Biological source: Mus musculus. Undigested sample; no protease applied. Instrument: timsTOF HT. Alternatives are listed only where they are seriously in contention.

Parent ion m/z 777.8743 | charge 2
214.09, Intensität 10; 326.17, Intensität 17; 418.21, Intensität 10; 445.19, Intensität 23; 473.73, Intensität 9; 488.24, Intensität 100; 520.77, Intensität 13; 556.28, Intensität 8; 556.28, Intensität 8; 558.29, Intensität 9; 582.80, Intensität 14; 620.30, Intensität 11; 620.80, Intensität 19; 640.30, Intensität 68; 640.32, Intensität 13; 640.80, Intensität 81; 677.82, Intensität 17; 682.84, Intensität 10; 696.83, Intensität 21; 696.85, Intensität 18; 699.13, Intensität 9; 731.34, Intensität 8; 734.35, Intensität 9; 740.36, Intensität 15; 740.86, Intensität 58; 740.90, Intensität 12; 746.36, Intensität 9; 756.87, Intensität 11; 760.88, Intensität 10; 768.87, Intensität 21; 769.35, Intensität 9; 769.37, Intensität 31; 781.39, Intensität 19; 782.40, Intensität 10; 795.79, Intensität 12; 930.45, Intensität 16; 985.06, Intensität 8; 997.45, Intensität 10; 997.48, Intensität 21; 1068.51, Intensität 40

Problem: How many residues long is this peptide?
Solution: 14 residues.

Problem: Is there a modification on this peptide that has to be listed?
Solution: Negative.

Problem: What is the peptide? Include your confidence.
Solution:
1) SLDELSERHPDLSG: firm

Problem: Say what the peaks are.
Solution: {"488.24": "y5", "781.39": "y7", "997.48": "y9", "620.30": "y11^2+", "677.82": "y12^2+", "734.35": "y13^2+", "445.19": "b4", "558.29": "b5", "930.45": "b8", "640.30": "b11^2+", "696.85": "b12^2+", "740.36": "b13^2+", "731.34": "b13-H2O^2+", "768.87": "p-H2O^2+", "769.37": "p-NH3^2+", "640.80": "b11^2+ 13C"}

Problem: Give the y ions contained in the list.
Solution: y5, y7, y9, y11, y12 and y13.